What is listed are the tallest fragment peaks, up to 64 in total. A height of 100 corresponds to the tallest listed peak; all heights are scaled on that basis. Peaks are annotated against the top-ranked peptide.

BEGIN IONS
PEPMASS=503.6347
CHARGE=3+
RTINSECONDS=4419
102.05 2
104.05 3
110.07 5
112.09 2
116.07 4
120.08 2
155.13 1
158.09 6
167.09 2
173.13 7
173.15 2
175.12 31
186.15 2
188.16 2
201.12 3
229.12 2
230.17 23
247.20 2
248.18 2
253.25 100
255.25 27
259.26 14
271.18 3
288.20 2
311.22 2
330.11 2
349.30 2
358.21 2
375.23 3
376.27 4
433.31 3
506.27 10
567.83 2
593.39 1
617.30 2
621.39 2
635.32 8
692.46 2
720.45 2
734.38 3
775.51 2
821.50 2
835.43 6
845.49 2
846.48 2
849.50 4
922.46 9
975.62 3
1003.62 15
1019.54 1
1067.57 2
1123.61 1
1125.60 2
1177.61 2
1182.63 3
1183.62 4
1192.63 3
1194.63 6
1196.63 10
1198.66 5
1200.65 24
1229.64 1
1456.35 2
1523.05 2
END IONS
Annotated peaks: {"175.12": "y1 +R", "288.20": "y2 +L", "506.27": "y4 +M[Oxidation]A", "635.32": "y5 +E", "734.38": "y6 +V", "835.43": "y7 +T", "922.46": "y8 +S", "775.51": "b3 +[TMT6plex]-K[TMT6plex]ST", "1003.62": "b5 +VE", "158.09": "y1-NH3", "271.18": "y2-NH3", "617.30": "y5-H2O", "975.62": "a5", "102.05": "imm E", "104.05": "imm M", "112.09": "imm R-NH3", "230.17": "intact tag"}
Top candidate: [TMT6plex]-K[TMT6plex]STVEM[Oxidation]ALR 99%
Molecular formula: C59[13C]8H119N15[15N]2O19S | Precursor mass error: +1.6 ppm | Explained intensity: 32% | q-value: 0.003 | Protein's organism: Mytilus galloprovincialis | Neutral mass: 1507.882 Da | Specificity: one end was not made by the enzyme

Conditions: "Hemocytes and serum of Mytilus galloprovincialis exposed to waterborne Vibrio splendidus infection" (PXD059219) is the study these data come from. Material from Mytilus galloprovincialis was analysed. Conditions of this sample: run type: fraction series; material: hemocytes; tmt mix: 5 control and 5 Vibrio splendidus infected pools; fraction: high pH fraction 6. The digesting enzyme was trypsin. Data were collected on LTQ Orbitrap Elite.